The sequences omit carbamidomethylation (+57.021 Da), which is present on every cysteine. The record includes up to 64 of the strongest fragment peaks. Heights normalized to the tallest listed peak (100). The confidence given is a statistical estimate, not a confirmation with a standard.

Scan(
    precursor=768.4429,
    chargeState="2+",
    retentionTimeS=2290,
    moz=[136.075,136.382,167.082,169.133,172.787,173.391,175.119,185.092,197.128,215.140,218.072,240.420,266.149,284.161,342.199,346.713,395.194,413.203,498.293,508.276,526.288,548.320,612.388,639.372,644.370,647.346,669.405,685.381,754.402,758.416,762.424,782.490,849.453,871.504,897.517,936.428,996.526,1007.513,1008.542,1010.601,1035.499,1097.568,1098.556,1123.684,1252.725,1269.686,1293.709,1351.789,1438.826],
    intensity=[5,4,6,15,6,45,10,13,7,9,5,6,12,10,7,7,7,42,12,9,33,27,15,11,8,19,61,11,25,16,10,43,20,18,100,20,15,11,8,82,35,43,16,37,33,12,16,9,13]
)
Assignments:
175.119: y1 +R
612.388: y6
669.405: y7 +G
782.490: y8 +I
897.517: y9 +D
1010.601: y10 +I
1123.684: y11 +L
1252.725: y12 +E
1351.789: y13 +V
1438.826: y14 +S
185.092: b2 +PS
284.161: b3 +V
413.203: b4 +E
526.288: b5 +L
639.372: b6 +I
754.402: b7 +D
167.082: b2-18
266.149: b3-18
395.194: b4-18
508.276: b5-18
498.293: a5
Likeliest peptide: PSVELIDIGGPALVR, very high
Mods: none
Precursor error: -0.4 ppm
Bonds covered: 10 of 14
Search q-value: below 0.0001
From protein: Bifunctional purine biosynthesis protein PurH (purH, A0A0D8FSY9)
Protein positions: 107-121
Organism: Ferrimicrobium acidiphilum
Measured neutral mass: 1534.871 Da
Termini: one end was not made by the enzyme
Residues the ladder does not order: G10-V14

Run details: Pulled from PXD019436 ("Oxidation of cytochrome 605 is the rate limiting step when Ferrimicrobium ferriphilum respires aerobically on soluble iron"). Species sampled: Ferrimicrobium acidiphilum DSM 19497. The sample: run type: fraction series; strain: DSM 19497; material: cells; fraction: basic reverse phase fraction 11. The protease used was trypsin. Setup: Orbitrap Fusion, HCD.